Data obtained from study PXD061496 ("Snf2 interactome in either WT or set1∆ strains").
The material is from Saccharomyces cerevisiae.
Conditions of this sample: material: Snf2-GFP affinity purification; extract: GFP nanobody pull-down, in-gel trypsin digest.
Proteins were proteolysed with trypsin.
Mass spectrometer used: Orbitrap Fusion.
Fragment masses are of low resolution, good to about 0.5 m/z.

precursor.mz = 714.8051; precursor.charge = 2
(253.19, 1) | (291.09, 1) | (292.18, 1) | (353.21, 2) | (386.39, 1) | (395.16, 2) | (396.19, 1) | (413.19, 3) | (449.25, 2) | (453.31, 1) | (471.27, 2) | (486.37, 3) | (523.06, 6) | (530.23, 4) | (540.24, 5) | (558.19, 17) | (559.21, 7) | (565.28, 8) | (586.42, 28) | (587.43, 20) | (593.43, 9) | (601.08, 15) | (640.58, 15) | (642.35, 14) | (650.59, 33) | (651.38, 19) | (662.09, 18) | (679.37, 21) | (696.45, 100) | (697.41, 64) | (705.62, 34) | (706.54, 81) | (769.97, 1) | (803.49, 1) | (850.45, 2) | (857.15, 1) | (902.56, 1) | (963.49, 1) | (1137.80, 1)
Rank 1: QDGS[Formyl]YTYHSTNK
Est. probability: 0.35
Next best: none of these, probability 0.65
Neutral mass: 1427.596 Da
Fragment ions:
mz,ion
705.62,precursor-H2O++
650.59,y11++
586.42,y5
662.09,b6-H2O
593.43,y10++
449.25,y4